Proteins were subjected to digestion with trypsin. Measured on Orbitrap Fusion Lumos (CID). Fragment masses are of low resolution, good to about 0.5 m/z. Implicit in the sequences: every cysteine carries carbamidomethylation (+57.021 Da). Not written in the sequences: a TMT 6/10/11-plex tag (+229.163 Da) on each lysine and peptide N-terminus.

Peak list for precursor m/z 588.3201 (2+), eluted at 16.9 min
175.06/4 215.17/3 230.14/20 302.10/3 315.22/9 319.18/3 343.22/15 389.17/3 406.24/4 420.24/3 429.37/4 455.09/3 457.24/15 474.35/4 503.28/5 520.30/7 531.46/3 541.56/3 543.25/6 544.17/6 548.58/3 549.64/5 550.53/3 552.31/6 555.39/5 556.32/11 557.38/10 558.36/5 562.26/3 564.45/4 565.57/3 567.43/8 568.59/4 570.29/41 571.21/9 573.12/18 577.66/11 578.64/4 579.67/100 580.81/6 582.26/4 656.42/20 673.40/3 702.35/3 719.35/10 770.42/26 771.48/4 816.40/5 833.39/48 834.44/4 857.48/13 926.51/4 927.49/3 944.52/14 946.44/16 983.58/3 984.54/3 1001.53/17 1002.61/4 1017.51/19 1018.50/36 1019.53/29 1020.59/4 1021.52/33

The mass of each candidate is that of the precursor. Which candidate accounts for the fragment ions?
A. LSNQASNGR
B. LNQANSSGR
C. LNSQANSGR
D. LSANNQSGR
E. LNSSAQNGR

LNQANSSGR, choice B.

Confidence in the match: 0.99
Labelled peaks:
y_1 +R 175.06
y_3 +SG 319.18
y_4 +S 406.24
y_5 +N 520.30
y_7 +QA 719.35
y_8 +N 833.39
b_1 +L 343.22
b_2 +N 457.24
b_4 +QA 656.42
b_5 +N 770.42
b_6 +S 857.48
b_7 +S 944.52
b_8 +G 1001.53
y_2-17 215.17
y_3-17 302.10
y_4-17 389.17
y_5-17 503.28
y_7-17 702.35
y_8-17 816.40
b_3-18 567.43
b_7-18 926.51
b_8-18 983.58
b_8-17 984.54
a_1 315.22
a_2 429.37
parent-18^2+ 579.67
b_3-18 M+1 568.59
b_5 M+1 771.48
y_8 M+1 834.44
b_8 M+1 1002.61